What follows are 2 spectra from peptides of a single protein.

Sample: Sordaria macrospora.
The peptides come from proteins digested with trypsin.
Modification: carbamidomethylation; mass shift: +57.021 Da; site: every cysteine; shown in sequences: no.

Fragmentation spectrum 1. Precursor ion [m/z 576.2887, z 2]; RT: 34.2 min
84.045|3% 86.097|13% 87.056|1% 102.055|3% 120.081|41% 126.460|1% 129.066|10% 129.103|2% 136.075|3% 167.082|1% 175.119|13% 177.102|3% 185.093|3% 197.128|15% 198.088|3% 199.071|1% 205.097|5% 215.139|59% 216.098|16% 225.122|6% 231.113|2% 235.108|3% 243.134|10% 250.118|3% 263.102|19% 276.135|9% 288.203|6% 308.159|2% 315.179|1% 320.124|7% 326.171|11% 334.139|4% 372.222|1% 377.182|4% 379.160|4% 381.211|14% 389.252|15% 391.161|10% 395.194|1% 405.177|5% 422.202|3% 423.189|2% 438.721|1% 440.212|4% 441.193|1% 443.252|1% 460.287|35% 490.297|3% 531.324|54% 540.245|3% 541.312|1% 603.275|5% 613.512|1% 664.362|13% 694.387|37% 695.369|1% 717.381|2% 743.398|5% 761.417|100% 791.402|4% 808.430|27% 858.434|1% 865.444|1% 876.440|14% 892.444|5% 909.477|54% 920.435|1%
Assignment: AGFDPSSTTLR [secure]
Identified fragments:
175.119 y1 +R
288.203 y2 +L
389.252 y3 +T
490.297 y4 +T
664.362 y6 +SS
761.417 y7 +P
381.211 y7^2
876.440 y8 +D
438.721 y8^2
129.066 b2 +AG
276.135 b3 +F
391.161 b4 +D
372.222 y3-NH3
743.398 y7-H2O
858.434 y8-H2O
320.124 int GFD
86.097 Imm-L/I
120.081 Imm-F
Probable co-eluting peptide: EITNYAATIR (2+, m/z 576.31): b2 243.134, y4 460.287, y5 531.324, y6 694.387, y7 808.430, y8 909.477

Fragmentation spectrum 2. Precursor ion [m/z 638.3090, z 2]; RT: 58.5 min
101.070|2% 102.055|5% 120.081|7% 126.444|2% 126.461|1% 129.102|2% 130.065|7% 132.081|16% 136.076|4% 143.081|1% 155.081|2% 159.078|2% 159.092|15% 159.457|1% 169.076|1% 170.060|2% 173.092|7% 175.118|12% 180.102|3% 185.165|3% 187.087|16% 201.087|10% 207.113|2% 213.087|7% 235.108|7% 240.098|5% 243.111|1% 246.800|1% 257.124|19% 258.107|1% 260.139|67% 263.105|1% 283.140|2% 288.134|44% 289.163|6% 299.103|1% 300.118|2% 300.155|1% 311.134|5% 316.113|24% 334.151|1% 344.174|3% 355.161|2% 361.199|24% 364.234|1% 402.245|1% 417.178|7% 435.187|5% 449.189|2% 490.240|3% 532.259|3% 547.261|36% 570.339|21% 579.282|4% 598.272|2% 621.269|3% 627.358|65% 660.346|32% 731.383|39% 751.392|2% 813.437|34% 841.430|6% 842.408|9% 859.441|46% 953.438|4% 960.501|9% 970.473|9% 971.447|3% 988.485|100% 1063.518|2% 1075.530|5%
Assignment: TWEQALGEWR [secure]
Identified fragments:
175.118 y1 +R
361.199 y2 +W
490.240 y3 +E
547.261 y4 +G
660.346 y5 +L
731.383 y6 +A
859.441 y7 +Q
988.485 y8 +E
288.134 b2 +TW
417.178 b3 +E
344.174 y2-NH3
841.430 y7-H2O
842.408 y7-NH3
970.473 y8-H2O
260.139 a2
240.098 int EQ-H2O
258.107 int EQ
300.155 int LGE
101.070 Imm-Q
102.055 Imm-E
159.092 Imm-W
Probable co-eluting peptide: AEDFWGPALGGR (2+, m/z 638.31): b2 201.087, y3 289.163, b3 316.113, y4 402.245, y6 570.339, y7 627.358, y8 813.437, y9 960.501, y10 1075.530

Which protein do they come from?
Caffeine-induced death protein Cid2 (SMACR_03027, A0A8S8ZV24).

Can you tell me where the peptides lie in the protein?
AGFDPSSTTLR (52-62), TWEQALGEWR (180-189).

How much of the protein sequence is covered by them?
Coverage 11% (21/197 residues).